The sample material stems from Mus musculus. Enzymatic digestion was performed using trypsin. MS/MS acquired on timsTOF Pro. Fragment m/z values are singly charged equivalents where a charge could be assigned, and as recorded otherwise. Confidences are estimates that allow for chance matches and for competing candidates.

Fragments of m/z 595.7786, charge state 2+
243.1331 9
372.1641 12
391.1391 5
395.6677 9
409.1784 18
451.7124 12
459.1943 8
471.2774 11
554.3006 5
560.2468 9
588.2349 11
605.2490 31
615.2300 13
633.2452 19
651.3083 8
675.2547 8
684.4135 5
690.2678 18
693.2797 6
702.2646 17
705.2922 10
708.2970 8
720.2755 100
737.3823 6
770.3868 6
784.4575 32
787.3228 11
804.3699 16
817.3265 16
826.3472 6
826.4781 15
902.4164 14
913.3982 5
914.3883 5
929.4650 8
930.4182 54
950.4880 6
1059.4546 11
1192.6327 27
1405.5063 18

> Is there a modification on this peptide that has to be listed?
Yes, carbamidomethylation on C1.

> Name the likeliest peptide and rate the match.
C[+57.0215]TFSHSPIEL - confident

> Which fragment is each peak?
243.1331 y2-H2O | 372.1641 int FSH | 391.1391 b3-H2O | 459.1943 int FSHS | 471.2774 y4 | 605.2490 a5 | 615.2300 b5-H2O | 633.2452 b5 | 702.2646 b6-H2O | 720.2755 b6 | 817.3265 b7 | 902.4164 a8 | 929.4650 y8 | 930.4182 b8 | 1059.4546 b9

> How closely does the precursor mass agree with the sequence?
m/z calculated: 595.7792. Resulting error: -0.9 ppm.